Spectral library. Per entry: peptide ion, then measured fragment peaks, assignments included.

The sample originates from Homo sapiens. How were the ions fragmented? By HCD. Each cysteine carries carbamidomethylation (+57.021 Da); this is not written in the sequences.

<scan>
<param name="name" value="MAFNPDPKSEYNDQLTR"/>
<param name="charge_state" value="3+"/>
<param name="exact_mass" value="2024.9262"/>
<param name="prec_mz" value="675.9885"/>
<peak_mz>101.072 102.056 104.054 110.072 116.071 120.081 129.103 130.068 130.087 136.076 143.118 147.113 159.092 167.082 169.098 171.114 173.129 175.090 175.120 185.094 185.166 187.144 197.129 199.072 199.181 201.124 203.085 212.104 213.088 214.119 215.140 217.082 219.114 226.155 229.119 232.143 233.166 244.166 249.160 262.119 272.171 276.166 338.184 350.153 517.309 534.286 632.339 639.272 666.821 667.347 667.831 714.365 730.377 746.369 781.876 782.381 829.447 839.390 909.432 912.422 920.425 947.946 1125.506 1126.523</peak_mz>
<rel_int>18 26 36 45 16 100 55 9 18 98 8 37 16 8 9 14 17 47 61 14 15 10 9 9 19 24 49 7 21 10 19 8 7 42 8 14 9 8 9 26 9 9 7 16 17 17 9 7 7 12 7 18 19 19 28 33 7 7 16 20 9 18 28 27</rel_int>
<assignment>"imm. Q" "imm. E" "imm. M" "" "" "imm. F" "" "" "" "imm. Y" "" "" "" "" "" "" "" "a2" "y1" "int. PD-CO" "" "int. LT-CO" "int. LT-H2O" "int. SE-H2O" "" "" "b2" "int. NP" "int. PD" "" "int. LT" "int. SE" "int. AF" "int. PK" "" "" "" "" "" "int. FN" "" "y2" "" "b3" "y4" "" "y5" "" "y11-H2O²⁺" "" "" "" "" "y6" "y13²⁺" "y13²⁺ isotope" "" "" "y7" "y15²⁺" "" "y16²⁺" "y9" ""</assignment>
</scan>
Certainty: 0.99

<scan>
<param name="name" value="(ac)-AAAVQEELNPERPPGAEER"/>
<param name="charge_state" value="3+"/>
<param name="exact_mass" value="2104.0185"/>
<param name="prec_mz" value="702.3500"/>
<peak_mz>120.082 129.103 136.077 143.118 147.114 157.098 158.092 175.119 185.093 187.145 190.994 197.130 199.181 201.124 213.997 215.140 225.124 227.176 228.135 243.135 256.130 284.010 288.204 290.148 304.163 313.026 315.042 317.021 354.167 355.200 372.178 403.230 414.421 421.244 467.251 471.990 496.989 514.264 532.274 536.314 569.290 617.799 626.313 645.357 682.854 683.354 685.370 738.357 747.378 747.875 755.370 757.370 774.395 811.899 867.414 875.924 876.426 925.464 925.962 961.455 962.439 984.900 1002.516 1016.535</peak_mz>
<rel_int>7 6 8 4 4 7 5 56 95 7 3 38 5 4 4 39 28 6 23 34 100 8 94 23 34 18 9 5 33 10 8 56 4 5 6 5 7 8 72 5 39 7 7 50 9 19 6 6 23 30 35 6 39 32 28 20 26 18 26 19 7 6 7 17</rel_int>
<assignment>"" "" "" "" "" "a2" "y1-NH3" "y1" "b2" "" "" "" "" "" "" "int. EL-CO" "int. EL-H2O" "" "a3" "int. EL" "b3" "" "" "" "y2" "" "" "" "int. EEL-H2O" "b4" "int. EEL" "" "" "" "" "" "" "" "" "" "y10²⁺" "y11-NH3²⁺" "y11²⁺" "" "y12²⁺" "" "" "y7-NH3" "y13²⁺" "y13²⁺ isotope" "y7" "" "" "y14²⁺" "y15-NH3²⁺" "y15²⁺" "y15²⁺ isotope" "y16²⁺" "y16²⁺ isotope" "" "" "" "" ""</assignment>
</scan>
Certainty: 0.99

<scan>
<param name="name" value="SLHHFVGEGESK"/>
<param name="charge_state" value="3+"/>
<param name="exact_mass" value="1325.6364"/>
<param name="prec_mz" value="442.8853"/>
<peak_mz>102.055 110.071 119.049 120.081 128.107 129.102 130.086 136.075 147.112 159.076 173.128 175.119 185.165 187.071 201.123 207.112 216.133 219.149 226.118 231.113 234.144 235.107 244.092 247.133 251.149 258.096 259.106 265.118 274.102 275.125 285.133 290.146 297.660 311.657 320.170 337.652 338.183 347.194 399.149 404.183 416.500 420.208 421.180 422.191 422.504 447.244 460.165 475.241 495.238 522.233 549.252 563.767 591.310 594.311 606.271 622.309 633.265 642.350 651.274 674.296 705.337 722.309 852.407 989.466</peak_mz>
<rel_int>15 35 2 38 2 36 12 100 17 2 49 15 6 10 5 48 8 6 2 7 32 24 6 5 4 8 3 7 2 14 4 2 13 7 2 9 11 16 2 4 2 12 4 4 4 10 2 16 4 18 4 8 10 4 41 14 7 2 37 6 6 24 7 2</rel_int>
<assignment>"imm. E" "imm. H" "" "imm. F" "" "y1-H2O" "y1-NH3" "" "y1" "int. GE-CO" "a2" "" "" "int. GE" "b2" "" "y2-H2O" "" "" "" "y2" "" "int. GEG" "" "int. LH" "" "" "" "int. GES" "y5²⁺" "int. HF" "" "" "b5²⁺" "b3-H2O" "" "b3" "" "" "" "" "y4" "" "int. HHF" "" "a4" "" "b4" "y9²⁺" "" "y5" "y10²⁺" "" "a5" "y6" "b5" "" "" "" "" "y7" "" "y8" "y9"</assignment>
</scan>
Certainty: 0.99